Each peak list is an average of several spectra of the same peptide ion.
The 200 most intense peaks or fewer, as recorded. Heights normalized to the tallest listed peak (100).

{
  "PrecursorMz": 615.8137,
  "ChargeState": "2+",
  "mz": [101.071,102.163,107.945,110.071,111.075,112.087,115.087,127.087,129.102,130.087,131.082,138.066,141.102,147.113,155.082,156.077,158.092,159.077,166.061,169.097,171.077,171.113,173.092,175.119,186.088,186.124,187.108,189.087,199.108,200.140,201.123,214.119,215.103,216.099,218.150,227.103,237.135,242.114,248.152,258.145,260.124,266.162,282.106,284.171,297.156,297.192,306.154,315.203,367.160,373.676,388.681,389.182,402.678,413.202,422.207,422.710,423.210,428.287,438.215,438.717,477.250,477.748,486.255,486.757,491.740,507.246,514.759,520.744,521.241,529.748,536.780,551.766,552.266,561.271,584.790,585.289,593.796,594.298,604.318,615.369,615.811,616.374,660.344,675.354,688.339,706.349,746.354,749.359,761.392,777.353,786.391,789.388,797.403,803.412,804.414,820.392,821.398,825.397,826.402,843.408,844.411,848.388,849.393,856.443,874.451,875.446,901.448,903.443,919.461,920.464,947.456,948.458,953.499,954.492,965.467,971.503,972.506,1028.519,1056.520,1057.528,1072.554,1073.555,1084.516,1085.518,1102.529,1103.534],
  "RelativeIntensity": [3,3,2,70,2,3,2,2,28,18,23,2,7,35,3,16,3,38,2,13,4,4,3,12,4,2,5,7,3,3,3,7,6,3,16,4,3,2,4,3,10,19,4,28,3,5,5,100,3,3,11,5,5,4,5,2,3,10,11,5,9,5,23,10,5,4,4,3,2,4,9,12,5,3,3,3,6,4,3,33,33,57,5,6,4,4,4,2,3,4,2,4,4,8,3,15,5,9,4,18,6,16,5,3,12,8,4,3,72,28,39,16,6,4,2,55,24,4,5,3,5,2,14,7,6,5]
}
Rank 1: SATPAQAQAVHK + a sodium ion in place of a proton (+21.982 Da) (site open)
How sure: 99%
Protein's organism: Escherichia coli
Explained peaks: 110.071 imm H, 971.503 y9, 159.077 b2, 615.811 parent^2, 972.506 y9 iso1, 131.082 a2, 486.255 y9^2, 169.097 y1, 874.451 y8, 260.124 b3, 486.757 y9^2 iso1, 536.780 y10^2, 803.412 y7, 875.446 y8 iso1, 675.354 y6, 306.154 y2, 1072.554 y10, 101.071 imm Q, 297.156 PAQ internal, 804.414 y7 iso1, 604.318 y5, 242.114 b3-H2O, 111.075 imm H iso1, 1073.555 y10 iso1, 786.391 y7-NH3

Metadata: The origin of the sample is Escherichia coli. The method of fragmentation was HCD.